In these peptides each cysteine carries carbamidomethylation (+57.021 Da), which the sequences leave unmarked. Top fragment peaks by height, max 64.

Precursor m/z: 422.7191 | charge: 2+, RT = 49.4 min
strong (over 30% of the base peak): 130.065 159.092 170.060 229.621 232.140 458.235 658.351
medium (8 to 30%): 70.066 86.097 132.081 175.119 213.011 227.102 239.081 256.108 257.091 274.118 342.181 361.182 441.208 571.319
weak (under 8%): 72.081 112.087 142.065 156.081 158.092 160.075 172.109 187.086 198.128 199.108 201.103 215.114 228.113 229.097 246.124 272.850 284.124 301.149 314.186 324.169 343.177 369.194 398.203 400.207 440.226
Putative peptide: WSLPEGR - secure
Chemical formula: C38H57N11O11 | Precursor error: -0.3 ppm | Bond coverage: 6 of 6 | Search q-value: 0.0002 | Protein: Sushi, von Willebrand factor type A, EGF and pentraxin domain-containing protein 1 (DPMN_082738, A0A9D3Y9T2) | Species: Dreissena polymorpha
Ion assignments:
mz,ion
70.066,imm(P)
86.097,imm(L/I)
112.087,imm(R-NH3)
158.092,y1-NH3+
159.092,imm(W)
175.119,y1+
199.108,int(PE-CO)
215.114,y2-NH3+
227.102,int(PE)
229.621,y4++
232.140,y2+
246.124,a2+
256.108,b2-H2O+
274.118,b2+
284.124,int(PEG)
361.182,y3+
369.194,b3-H2O+
440.226,y4-H2O+
441.208,y4-NH3+
458.235,y4+
571.319,y5+
658.351,y6+

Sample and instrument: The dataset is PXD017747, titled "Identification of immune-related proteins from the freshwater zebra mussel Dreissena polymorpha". Taxon: Dreissena polymorpha. Digest: trypsin. Instrument of acquisition: Q Exactive HF.